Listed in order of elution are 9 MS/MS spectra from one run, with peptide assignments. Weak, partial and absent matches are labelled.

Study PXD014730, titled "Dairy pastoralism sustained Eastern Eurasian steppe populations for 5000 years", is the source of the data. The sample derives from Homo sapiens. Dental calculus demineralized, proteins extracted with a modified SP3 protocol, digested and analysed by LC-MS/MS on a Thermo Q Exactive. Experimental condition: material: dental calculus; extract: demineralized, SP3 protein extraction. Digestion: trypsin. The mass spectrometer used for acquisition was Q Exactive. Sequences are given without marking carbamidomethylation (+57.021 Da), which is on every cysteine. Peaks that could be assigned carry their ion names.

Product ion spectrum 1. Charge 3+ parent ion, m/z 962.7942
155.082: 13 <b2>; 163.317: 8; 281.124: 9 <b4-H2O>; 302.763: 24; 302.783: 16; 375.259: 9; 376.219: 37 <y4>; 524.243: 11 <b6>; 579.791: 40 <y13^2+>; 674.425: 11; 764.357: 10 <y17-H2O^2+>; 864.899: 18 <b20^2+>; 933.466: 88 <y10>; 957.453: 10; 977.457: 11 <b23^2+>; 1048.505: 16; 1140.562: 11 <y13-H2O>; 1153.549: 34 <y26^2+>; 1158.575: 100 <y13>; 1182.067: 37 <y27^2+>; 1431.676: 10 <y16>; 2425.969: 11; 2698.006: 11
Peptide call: GPSGPQGP[+15.9949]GGPPGPKGNSGEPGAP[+15.9949]GSKGDTGAK (speculative); alternatively GPSGPQGPGGPP[+15.9949]GPKGNSGEPGAP[+15.9949]GSKGDTGAK (speculative)

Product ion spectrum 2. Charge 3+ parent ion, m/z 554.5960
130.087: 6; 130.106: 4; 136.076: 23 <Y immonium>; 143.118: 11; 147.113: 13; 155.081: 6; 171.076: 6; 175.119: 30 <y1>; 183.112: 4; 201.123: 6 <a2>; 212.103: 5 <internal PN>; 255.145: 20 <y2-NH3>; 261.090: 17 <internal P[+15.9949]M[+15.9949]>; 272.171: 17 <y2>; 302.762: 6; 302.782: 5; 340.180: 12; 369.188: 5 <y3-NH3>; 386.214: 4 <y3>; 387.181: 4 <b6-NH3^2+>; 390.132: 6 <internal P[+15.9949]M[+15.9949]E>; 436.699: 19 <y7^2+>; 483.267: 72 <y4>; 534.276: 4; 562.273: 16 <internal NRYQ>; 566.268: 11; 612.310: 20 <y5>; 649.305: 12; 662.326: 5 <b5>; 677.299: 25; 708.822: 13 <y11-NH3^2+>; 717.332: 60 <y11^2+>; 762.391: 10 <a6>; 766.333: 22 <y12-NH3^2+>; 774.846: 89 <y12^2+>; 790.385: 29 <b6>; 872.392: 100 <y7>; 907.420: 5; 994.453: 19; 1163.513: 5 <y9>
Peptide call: LDNRYQP[+15.9949]M[+15.9949]EPNPR (good)
Error: +2.1 ppm; Intensity explained: 80%

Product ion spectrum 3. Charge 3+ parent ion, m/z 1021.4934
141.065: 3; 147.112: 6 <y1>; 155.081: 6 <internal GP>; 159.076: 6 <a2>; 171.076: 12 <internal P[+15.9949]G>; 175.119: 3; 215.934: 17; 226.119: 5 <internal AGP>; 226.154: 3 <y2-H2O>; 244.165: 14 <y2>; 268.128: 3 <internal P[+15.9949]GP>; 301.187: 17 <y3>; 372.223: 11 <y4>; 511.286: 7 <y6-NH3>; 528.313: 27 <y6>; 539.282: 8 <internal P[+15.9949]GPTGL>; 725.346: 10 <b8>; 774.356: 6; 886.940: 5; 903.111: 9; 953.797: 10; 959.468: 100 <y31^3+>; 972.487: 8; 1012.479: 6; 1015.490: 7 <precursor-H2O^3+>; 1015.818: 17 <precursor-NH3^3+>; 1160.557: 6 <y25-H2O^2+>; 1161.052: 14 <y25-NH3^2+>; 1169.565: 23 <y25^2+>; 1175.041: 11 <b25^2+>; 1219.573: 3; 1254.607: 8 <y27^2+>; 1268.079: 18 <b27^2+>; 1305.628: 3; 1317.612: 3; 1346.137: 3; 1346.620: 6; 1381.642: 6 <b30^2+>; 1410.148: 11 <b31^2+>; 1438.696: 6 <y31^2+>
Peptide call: GEP[+15.9949]GPTGLP[+15.9949]GPP[+15.9949]GERGGP[+15.9949]GSRGFP[+15.9949]GADGVAGPK (speculative)

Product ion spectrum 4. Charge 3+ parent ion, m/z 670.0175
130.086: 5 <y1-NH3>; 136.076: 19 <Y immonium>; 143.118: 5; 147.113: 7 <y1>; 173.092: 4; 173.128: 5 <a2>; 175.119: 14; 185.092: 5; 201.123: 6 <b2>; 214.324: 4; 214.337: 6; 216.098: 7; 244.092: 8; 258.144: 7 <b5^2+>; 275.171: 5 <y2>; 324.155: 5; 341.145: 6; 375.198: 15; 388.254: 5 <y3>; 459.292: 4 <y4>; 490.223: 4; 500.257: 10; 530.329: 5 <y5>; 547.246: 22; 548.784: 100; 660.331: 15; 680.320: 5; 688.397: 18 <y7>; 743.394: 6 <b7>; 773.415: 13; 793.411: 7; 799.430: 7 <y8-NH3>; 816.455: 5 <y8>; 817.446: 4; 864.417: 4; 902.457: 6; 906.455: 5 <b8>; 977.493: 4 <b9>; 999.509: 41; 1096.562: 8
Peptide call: ISQ[+0.9840]KGLDYASQQGTAALQK (fair)

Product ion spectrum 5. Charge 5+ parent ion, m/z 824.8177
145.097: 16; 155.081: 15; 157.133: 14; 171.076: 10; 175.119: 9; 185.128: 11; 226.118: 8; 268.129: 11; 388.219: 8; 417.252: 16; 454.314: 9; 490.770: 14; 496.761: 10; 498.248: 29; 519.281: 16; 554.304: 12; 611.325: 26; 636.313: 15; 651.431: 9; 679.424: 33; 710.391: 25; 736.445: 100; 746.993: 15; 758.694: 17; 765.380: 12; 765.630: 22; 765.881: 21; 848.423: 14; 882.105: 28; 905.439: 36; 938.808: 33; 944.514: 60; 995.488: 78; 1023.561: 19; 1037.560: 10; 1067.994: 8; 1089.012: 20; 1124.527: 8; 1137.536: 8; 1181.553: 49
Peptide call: not identified

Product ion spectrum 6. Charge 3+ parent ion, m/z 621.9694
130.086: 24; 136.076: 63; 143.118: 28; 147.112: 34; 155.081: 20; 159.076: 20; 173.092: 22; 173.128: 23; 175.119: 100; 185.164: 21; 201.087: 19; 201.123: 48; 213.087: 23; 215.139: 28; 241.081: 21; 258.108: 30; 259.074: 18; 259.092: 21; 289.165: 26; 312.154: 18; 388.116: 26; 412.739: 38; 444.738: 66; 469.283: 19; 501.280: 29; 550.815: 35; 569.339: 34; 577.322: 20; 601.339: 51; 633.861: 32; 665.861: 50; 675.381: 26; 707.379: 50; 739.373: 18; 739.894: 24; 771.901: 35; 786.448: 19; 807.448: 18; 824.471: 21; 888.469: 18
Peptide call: no peptide assigned

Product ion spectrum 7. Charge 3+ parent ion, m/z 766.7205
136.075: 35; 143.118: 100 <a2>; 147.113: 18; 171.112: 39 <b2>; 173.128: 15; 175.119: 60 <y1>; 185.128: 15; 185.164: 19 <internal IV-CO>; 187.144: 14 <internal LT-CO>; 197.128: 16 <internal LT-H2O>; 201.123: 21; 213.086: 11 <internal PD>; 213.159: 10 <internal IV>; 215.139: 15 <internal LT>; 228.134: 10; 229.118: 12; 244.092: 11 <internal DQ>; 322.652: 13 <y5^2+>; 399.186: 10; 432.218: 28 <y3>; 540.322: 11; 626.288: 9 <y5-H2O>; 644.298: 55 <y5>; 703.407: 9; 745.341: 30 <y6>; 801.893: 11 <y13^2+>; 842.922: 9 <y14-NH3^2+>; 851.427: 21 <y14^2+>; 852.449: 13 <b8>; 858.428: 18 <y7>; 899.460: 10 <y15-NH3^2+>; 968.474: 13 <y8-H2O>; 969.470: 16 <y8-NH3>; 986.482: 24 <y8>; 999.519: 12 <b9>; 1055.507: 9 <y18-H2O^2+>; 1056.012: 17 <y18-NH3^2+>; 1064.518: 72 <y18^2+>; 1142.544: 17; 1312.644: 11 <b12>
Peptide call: AVSN[-17.0265]EIVRFPTDQLTPDQER (tentative)

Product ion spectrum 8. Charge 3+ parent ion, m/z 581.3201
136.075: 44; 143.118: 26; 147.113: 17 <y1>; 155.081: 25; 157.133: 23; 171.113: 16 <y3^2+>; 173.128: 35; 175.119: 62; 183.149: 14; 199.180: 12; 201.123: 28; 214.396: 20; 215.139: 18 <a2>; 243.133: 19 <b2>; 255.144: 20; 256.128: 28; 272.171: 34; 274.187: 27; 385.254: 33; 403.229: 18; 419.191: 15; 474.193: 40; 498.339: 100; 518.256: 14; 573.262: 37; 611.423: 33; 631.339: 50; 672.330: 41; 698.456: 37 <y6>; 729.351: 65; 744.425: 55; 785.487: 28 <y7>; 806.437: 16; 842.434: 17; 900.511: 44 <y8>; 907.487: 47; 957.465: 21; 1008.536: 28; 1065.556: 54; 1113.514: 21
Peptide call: LQ[+0.9840]DVSGQLN[+0.9840]STKKPPK (tentative)

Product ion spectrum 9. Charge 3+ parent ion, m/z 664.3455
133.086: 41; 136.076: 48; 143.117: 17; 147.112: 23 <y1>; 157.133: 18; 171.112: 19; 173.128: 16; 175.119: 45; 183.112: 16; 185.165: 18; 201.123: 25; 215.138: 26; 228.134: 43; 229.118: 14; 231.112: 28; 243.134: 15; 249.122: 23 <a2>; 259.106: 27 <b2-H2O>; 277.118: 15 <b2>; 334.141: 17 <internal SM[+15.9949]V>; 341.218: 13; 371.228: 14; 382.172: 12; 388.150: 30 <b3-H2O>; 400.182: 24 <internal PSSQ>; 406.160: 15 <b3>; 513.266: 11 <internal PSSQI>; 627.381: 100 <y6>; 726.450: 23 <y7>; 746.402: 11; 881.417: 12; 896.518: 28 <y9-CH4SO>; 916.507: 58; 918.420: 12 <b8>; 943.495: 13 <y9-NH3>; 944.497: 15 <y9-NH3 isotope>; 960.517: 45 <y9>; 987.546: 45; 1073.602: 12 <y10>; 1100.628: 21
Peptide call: EFQ[+0.9840]LPSSQISM[+15.9949]VPNVGLK (good)
Error: +3.3 ppm; Intensity explained: 43%